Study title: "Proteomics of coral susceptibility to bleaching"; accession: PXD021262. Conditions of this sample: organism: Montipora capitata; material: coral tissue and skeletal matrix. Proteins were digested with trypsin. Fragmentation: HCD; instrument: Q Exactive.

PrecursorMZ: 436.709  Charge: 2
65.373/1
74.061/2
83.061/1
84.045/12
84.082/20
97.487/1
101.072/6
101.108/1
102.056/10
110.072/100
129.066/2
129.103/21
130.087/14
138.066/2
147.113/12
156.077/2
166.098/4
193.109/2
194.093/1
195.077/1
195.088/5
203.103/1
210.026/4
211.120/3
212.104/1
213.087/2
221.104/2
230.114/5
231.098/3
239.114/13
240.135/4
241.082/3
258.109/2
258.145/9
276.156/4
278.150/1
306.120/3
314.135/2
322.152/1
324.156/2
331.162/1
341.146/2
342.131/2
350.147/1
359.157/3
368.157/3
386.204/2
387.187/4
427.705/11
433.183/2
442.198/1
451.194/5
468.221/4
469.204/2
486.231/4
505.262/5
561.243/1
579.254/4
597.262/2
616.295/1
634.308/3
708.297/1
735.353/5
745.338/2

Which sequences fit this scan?
HTETQEK
Conf.: confident

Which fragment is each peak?
imm H 110.07; y1-H2O+ 129.10; imm K-NH3 84.08; y1-NH3+ 130.09; b2+ 239.11; imm E-H2O 84.05; y1+ 147.11; parent-H2O++ 427.71; imm E 102.06; y2-H2O+ 258.15; imm Q 101.07; b4-H2O+ 451.19; y4+ 505.26; y6+ 735.35; internal TQ 230.11; y2+ 276.16; b5-H2O+ 579.25; y3-NH3+ 387.19; internal TE 231.10; a2+ 211.12; internal ETQ 359.16; y5+ 634.31; b3+ 368.16; imm T 74.06; b5+ 597.26; y3-H2O+ 386.20; b4+ 469.20; internal ETQ-H2O 341.15; internal QE 258.11; internal TE-H2O 213.09; b2-H2O+ 221.10; b3-H2O+ 350.15; b6-H2O+ 708.30; internal TQ-H2O 212.10; y5-H2O+ 616.30; internal TE-CO 203.10; imm K 101.11

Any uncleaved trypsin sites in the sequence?
No, none.

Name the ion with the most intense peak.
Peak at m/z 110.072, assigned imm H: the immonium ion of histidine.

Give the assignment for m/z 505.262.
It is y4+ at m/z 505.262: the last 4 residues (TQEK), charge 1+.

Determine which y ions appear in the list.
y1, y2, y4, y5 and y6.